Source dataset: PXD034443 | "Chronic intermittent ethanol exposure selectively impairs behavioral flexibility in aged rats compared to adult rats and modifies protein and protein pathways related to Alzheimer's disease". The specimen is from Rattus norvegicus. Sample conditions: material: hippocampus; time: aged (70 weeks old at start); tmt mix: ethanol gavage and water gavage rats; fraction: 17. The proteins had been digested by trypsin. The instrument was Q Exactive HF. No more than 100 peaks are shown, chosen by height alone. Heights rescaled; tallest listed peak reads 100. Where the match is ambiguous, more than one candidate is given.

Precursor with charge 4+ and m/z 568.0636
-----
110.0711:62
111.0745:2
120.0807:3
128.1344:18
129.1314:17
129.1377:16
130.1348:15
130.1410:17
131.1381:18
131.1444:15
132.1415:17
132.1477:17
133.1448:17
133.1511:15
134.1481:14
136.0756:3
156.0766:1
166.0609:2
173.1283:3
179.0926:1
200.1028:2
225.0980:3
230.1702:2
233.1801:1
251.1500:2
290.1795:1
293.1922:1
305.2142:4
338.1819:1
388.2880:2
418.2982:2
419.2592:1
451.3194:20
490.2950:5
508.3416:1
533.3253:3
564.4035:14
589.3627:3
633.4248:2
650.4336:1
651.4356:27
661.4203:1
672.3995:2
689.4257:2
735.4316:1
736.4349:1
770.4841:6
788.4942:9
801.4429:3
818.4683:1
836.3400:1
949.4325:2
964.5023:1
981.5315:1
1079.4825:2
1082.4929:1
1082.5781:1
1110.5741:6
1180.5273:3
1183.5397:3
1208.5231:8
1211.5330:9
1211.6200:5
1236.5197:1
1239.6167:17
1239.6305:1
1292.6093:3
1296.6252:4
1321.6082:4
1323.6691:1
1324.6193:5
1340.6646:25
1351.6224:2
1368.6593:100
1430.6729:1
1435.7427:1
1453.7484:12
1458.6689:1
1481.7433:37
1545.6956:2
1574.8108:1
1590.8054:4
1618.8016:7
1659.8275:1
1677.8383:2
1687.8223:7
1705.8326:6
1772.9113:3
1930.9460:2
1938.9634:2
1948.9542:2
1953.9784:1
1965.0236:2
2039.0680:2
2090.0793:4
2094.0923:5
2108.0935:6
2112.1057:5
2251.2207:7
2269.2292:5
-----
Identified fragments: 1368.6593 is b8+; 110.0711 is immonium H; 1481.7433 is b9+; 651.4356 is y3+; 1340.6646 is a8+; 451.3194 is y1+; 128.1344 is tag reporter; 131.1381 is tag reporter; 132.1477 is tag reporter; 129.1314 is tag reporter; 130.1410 is tag reporter; 1239.6167 is b7+; 132.1415 is tag reporter; 133.1448 is tag reporter; 129.1377 is tag reporter; 133.1511 is tag reporter; 131.1444 is tag reporter; 130.1348 is tag reporter; 134.1481 is tag reporter; 564.4035 is y2+; 1453.7484 is a9+; 788.4942 is y4+; 1618.8016 is b10+; 1687.8223 is b11-H2O+; 770.4841 is y4-H2O+; 1705.8326 is b11+; 1110.5741 is b6+; 2269.2292 is precursor+; 1211.6200 is a7+; 1590.8054 is a10+; 305.2142 is tag ion; 136.0756 is immonium Y; 533.3253 is b2+; 225.0980 is internal HS; 801.4429 is b4-NH3+; 251.1500 is internal IH; 633.4248 is y3-H2O+; 111.0745 is immonium H 13C; 1677.8383 is a11+; 1351.6224 is b8-NH3+; 672.3995 is b3-NH3+; 418.2982 is b1+; 689.4257 is b3+; 338.1819 is internal IHS; 1082.5781 is a6+; 964.5023 is b5-NH3+; 818.4683 is b4+; 981.5315 is b5+
Best match: [+304.2071]-LDREYEEEIHSLK[+304.2071]
Reliability: 0.99
Theoretical neutral mass: 2268.2247 Da
Share of listed intensity explained: 82%
Backbone bonds with an ion: 12 of 12
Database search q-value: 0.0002
Neutral mass: 2268.225 Da
Residues the ladder does not order: none